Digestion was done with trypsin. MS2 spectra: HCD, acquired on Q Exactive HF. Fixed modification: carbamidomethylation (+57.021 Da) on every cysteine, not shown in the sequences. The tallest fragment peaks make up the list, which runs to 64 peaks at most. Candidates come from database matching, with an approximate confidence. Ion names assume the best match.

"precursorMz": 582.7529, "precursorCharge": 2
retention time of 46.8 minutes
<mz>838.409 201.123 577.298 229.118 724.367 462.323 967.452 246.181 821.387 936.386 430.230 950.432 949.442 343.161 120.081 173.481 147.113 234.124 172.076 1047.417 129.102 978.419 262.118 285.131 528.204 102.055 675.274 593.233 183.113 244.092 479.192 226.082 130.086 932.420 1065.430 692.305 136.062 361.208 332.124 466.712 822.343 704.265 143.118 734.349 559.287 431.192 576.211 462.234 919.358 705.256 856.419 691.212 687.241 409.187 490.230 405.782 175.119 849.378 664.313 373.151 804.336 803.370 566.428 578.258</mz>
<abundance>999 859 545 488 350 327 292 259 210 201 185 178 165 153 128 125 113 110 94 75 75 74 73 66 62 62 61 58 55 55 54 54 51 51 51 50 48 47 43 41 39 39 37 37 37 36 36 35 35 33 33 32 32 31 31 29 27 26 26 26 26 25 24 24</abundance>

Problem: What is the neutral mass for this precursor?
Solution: 1163.491 Da, obtained as 2 × (m/z − 1.00728).

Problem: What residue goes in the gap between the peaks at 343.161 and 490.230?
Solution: The gap equals 147.069 and corresponds to phenylalanine (F), which has a residue mass of 147.068.

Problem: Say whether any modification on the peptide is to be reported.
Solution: Yes, it is modified: phosphorylation on S6.

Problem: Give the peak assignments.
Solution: [(147.11, "y1+ +K"), (246.18, "y2+ +V"), (361.21, "y3+ +D"), (528.20, "y4+ +S[Phospho]"), (675.27, "y5+ +F"), (822.34, "y6+ +F"), (936.39, "y7+ +N"), (1065.43, "y8+ +E"), (229.12, "b2+ +VE"), (343.16, "b3+ +N"), (490.23, "b4+ +F"), (129.10, "y1-H2O+"), (130.09, "y1-NH3+"), (430.23, "y4-H3PO4+"), (577.30, "y5-H3PO4+"), (724.37, "y6-H3PO4+"), (804.34, "y6-H2O+"), (838.41, "y7-H3PO4+"), (919.36, "y7-NH3+"), (967.45, "y8-H3PO4+"), (1047.42, "y8-H2O+"), (201.12, "a2+"), (462.23, "a4+"), (226.08, "internal-EN-H2O"), (234.12, "internal-NF-CO"), (244.09, "internal-EN"), (262.12, "internal-NF"), (409.19, "internal-NFF"), (102.06, "immonium E"), (120.08, "immonium F")]

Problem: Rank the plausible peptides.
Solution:
1. VENFFS[Phospho]DVK 0.99

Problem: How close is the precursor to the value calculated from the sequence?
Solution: +1.1 ppm, based on a calculated m/z of 582.7523.

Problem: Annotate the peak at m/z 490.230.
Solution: The m/z 490.230 peak is b4+, meaning the first 4 residues (VENF), charge 1+.

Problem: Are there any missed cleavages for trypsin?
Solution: The peptide contains none.